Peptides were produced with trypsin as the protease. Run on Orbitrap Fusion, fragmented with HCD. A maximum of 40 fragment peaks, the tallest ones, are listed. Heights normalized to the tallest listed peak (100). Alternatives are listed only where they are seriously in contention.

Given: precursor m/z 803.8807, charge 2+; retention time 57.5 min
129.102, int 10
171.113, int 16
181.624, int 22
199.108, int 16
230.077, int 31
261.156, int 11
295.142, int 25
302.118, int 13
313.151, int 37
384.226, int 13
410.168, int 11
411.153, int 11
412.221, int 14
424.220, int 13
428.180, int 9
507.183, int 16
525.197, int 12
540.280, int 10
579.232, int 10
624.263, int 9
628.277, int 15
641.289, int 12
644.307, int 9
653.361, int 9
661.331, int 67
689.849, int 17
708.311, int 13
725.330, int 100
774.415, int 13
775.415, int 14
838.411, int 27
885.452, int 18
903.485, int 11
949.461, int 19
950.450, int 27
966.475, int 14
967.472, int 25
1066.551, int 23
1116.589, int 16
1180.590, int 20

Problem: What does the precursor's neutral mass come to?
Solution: 1605.747 Da. Working: subtract the proton mass 1.00728 from the m/z, then multiply by 2.

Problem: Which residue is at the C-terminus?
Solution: Lysine, i.e. K.

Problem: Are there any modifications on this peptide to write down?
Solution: Yes. Present: oxidation on M11.

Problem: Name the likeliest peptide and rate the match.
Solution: DNPTNVQLPGM[+15.9949]YNK
Confidence: highly likely, 95%
Next best: none found

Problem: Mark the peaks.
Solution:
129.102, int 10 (y1-H2O)
171.113, int 16 (?)
181.624, int 22 (?)
199.108, int 16 (?)
230.077, int 31 (b2)
261.156, int 11 (y2)
295.142, int 25 (int(NPT-H2O))
302.118, int 13 (int(PGM[+15.9949]))
313.151, int 37 (int(NPT))
384.226, int 13 (?)
410.168, int 11 (b4-H2O)
411.153, int 11 (b4-NH3)
412.221, int 14 (int(PTNV))
424.220, int 13 (y3)
428.180, int 9 (b4)
507.183, int 16 (?)
525.197, int 12 (b5-NH3)
540.280, int 10 (int(PTNVQ))
579.232, int 10 (?)
624.263, int 9 (b6-NH3)
628.277, int 15 (y5)
641.289, int 12 (b6)
644.307, int 9 (?)
653.361, int 9 (int(PTNVQL))
661.331, int 67 (y6-CH4SO)
689.849, int 17 (?)
708.311, int 13 (?)
725.330, int 100 (y6)
774.415, int 13 (y7-CH4SO)
775.415, int 14 (?)
838.411, int 27 (y7)
885.452, int 18 (?)
903.485, int 11 (?)
949.461, int 19 (?)
950.450, int 27 (?)
966.475, int 14 (y8)
967.472, int 25 (?)
1066.551, int 23 (?)
1116.589, int 16 (?)
1180.590, int 20 (?)

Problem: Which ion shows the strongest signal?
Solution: Ion: y6. m/z: 725.330. Corresponds to the last 6 residues (PGMYNK), charge 1+.

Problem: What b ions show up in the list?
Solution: b2, b4 and b6.